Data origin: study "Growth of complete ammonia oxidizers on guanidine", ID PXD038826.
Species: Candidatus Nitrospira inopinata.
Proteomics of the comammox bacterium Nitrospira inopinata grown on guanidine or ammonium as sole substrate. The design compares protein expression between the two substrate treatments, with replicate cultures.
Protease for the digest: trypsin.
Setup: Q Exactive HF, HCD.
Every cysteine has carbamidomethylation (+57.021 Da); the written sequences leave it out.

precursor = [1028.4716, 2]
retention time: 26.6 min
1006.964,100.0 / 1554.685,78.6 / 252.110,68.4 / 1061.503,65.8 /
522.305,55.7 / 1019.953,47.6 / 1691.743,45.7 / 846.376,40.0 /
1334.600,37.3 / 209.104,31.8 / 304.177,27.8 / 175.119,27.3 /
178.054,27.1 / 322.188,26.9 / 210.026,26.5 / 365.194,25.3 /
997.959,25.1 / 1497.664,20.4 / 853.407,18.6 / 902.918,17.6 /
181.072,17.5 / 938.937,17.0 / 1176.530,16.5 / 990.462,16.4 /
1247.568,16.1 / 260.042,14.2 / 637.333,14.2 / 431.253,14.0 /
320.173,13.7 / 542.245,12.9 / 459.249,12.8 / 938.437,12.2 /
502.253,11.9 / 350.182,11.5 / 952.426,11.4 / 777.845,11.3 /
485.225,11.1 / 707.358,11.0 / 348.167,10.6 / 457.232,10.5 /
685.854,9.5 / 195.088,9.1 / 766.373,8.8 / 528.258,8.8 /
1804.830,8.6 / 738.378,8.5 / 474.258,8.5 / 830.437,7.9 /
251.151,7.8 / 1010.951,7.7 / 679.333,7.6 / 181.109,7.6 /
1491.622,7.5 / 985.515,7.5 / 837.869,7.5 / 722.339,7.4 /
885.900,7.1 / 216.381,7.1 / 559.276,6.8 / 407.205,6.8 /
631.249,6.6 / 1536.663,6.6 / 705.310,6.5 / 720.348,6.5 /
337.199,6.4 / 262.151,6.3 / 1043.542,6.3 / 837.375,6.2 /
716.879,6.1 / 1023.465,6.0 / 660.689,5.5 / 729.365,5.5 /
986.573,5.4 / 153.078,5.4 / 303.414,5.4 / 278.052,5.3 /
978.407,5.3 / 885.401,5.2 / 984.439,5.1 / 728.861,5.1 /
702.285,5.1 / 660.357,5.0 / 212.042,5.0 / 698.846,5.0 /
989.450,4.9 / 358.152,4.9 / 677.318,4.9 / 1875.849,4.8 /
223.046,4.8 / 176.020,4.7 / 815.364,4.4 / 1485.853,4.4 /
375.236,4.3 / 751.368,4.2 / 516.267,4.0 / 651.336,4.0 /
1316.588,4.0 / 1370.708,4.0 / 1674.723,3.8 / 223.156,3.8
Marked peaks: 153.078 -> a1, 175.119 -> y1, 181.072 -> b1, 181.109 -> internal-AH-CO, 195.088 -> internal-HG, 209.104 -> internal-AH, 223.156 -> internal-LH-CO, 251.151 -> internal-LH, 252.110 -> b2, 262.151 -> y2, 322.188 -> internal-ALH, 337.199 -> a3, 358.152 -> internal-HGY, 365.194 -> b3, 375.236 -> y3, 474.258 -> a4, 502.253 -> b4, 522.305 -> y4, 559.276 -> b5, 637.333 -> y5, 722.339 -> b6, 766.373 -> y6, 777.845 -> y14^2, 837.375 -> y15-H2O^2, 837.869 -> y15-NH3^2, 846.376 -> y15^2, 853.407 -> y7, 902.918 -> y16^2, 938.437 -> y17^2, 938.937 -> y17^2 iso1, 990.462 -> y8, 1019.953 -> prec-NH3^2, 1061.503 -> y9, 1176.530 -> y10, 1247.568 -> y11, 1316.588 -> y12-H2O, 1334.600 -> y12, 1497.664 -> y13, 1536.663 -> y14-H2O, 1554.685 -> y14, 1674.723 -> y15-NH3, 1691.743 -> y15, 1804.830 -> y16, 1875.849 -> y17
Peptide call: [Carbamyl]-HALHGYSADAHSEDFLSR [fairly confident, 90%]
Mods: carbamylation on the N-terminus
Formula: C88H126N28O30
Monoisotopic mass: 2054.9195 Da
Intensity explained: 60%
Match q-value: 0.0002
Protein: Multicopper oxidase (NITINOP_1014, A0A0S4KPR2)
Position in protein: 763-780
Organism: Candidatus Nitrospira
Observed mass: 2054.929 Da
Order not fixed by the main ion series: none